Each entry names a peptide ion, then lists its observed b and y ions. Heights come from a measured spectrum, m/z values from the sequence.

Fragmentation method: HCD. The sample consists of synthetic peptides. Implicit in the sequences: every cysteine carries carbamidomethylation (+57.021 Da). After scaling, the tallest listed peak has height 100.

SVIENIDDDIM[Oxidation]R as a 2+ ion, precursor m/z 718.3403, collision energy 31
175.119	14	y1+
187.108	86	b2+
300.192	32	b3+
322.154	7	y2+
429.234	12	b4+
435.238	18	y3+
543.277	6	b5+
550.265	19	y4+
665.292	23	y5+
780.319	100	y6+
893.403	31	y7+
1007.446	69	y8+
1136.489	62	y9+
1249.573	23	y10+

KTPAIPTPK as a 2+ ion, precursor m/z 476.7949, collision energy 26
230.150	21	b2+
244.166	9	y2+
362.224	35	y7++
403.742	2	b8++
412.747	6	y8++
442.266	13	y4+
511.324	2	b5+
555.350	3	y5+
626.387	3	y6+
709.424	3	b7+
723.440	100	y7+
806.477	4	b8+
824.488	19	y8+

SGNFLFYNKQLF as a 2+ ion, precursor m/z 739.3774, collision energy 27
145.061	8	b2+
166.086	40	y1+
259.104	70	b3+
279.170	71	y2+
406.172	70	b4+
407.229	5	y3+
519.256	50	b5+
535.324	22	y4+
536.267	10	b9++
600.296	35	b10++
649.367	24	y5+
656.838	18	b11++
666.325	28	b6+
667.351	5	y10++
812.430	60	y6+
829.388	8	b7+
943.431	8	b8+
959.499	100	y7+
1071.526	20	b9+
1072.583	48	y8+
1199.584	77	b10+
1219.651	11	y9+
1312.668	9	b11+

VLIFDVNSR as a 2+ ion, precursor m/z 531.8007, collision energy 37
175.119	7	y1+
213.160	55	b2+
262.151	4	y2+
326.244	2	b3+
376.194	13	y3+
475.262	60	y4+
590.289	43	y5+
737.358	100	y6+
850.442	81	y7+
963.526	11	y8+

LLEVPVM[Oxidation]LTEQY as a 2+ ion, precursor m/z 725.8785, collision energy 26
182.081	38	y1+
227.175	51	b2+
310.140	30	y2+
356.218	100	b3+
439.182	5	y3+
455.286	50	b4+
540.230	6	y4+
552.339	8	b5+
651.408	9	b6+
653.314	10	y5+
798.443	17	b7+
800.349	11	y6+
911.527	17	b8+
996.471	82	y8+
1012.575	13	b9+
1095.539	10	y9+
1141.617	13	b10+
1224.582	2	y10+
1269.676	12	b11+